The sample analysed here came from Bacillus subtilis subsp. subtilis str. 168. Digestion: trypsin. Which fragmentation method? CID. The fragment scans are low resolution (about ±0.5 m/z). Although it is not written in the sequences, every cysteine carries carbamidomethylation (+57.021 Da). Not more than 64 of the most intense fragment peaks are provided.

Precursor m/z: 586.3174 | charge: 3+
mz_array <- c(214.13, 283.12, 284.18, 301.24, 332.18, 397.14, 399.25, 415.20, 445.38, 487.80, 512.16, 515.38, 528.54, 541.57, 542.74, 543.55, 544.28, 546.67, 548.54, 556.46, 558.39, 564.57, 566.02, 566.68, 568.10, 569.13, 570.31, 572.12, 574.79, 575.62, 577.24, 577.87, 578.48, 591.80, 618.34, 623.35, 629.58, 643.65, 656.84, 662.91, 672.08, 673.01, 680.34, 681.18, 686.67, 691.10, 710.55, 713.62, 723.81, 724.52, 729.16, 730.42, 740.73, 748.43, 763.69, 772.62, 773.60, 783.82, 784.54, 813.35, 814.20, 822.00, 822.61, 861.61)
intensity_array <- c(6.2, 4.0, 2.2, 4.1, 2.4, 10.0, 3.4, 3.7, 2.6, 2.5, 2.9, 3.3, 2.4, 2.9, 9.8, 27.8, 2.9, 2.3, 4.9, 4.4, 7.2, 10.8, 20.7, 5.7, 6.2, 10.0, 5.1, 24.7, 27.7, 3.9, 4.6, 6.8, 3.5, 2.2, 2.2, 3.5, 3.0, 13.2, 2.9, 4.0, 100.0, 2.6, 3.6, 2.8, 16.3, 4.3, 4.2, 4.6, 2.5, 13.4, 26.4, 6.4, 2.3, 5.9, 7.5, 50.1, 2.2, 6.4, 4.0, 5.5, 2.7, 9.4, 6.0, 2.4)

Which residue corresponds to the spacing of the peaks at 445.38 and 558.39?
Delta = 113.01; match: leucine or isoleucine (L/I) (residue mass 113.08).

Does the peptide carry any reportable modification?
Yes, as follows: carbamylation on the N-terminus.

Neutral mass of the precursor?
Multiplying (m/z − 1.00728) by 3 gives a neutral mass of 1755.930 Da.

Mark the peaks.
332.18 is y4 | 445.38 is y5 | 558.39 is y6 | 730.42 is y8 | 566.02 is y11²⁺ | 672.08 is y13²⁺ | 729.16 is y14²⁺ | 772.62 is y15²⁺ | 822.00 is y16²⁺ | 214.13 is b2 | 301.24 is b3 | 415.20 is b4 | 512.16 is b5 | 564.57 is b10²⁺ | 397.14 is b4-H2O

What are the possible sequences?
[Carbamyl]-AVSNPDRPFTAIIGGAK (85%)

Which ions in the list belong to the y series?
y4, y5, y6, y8, y11, y13, y14, y15 and y16.

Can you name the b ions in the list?
b2, b3, b4, b5 and b10.

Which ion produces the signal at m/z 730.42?
mz=730.42; ion=y8; description=the last 8 residues (TAIIGGAK), charge 1+